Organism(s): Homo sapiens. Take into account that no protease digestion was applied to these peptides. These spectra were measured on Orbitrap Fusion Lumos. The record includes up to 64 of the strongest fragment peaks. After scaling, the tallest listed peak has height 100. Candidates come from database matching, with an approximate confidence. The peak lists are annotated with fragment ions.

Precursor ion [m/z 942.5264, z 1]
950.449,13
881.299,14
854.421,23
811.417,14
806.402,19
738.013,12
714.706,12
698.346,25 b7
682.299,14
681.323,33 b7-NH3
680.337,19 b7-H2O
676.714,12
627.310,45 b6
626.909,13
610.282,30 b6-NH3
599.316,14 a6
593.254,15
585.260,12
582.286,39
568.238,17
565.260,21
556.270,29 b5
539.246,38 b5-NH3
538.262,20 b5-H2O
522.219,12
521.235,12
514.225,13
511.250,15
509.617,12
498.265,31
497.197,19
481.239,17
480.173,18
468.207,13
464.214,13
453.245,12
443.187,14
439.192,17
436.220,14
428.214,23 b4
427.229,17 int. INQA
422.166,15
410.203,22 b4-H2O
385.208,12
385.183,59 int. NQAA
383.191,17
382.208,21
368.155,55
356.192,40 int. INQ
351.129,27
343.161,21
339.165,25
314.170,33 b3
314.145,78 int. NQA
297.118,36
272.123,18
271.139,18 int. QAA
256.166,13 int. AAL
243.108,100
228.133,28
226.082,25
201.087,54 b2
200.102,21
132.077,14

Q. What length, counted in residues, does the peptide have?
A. 9 residues in total.

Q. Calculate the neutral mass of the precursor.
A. Neutral mass = 1 × (m/z − 1.00728) = 941.519 Da.

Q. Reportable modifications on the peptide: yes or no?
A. No.

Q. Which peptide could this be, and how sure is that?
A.
- AEINQAALL (prob. 98%)

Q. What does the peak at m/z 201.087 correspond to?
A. Assignment for m/z 201.087: b2, i.e. the first 2 residues (AE), charge 1+.

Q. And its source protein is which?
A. Short transient receptor potential channel 4-associated protein (TRPC4AP, Q8TEL6), residues 284 to 292.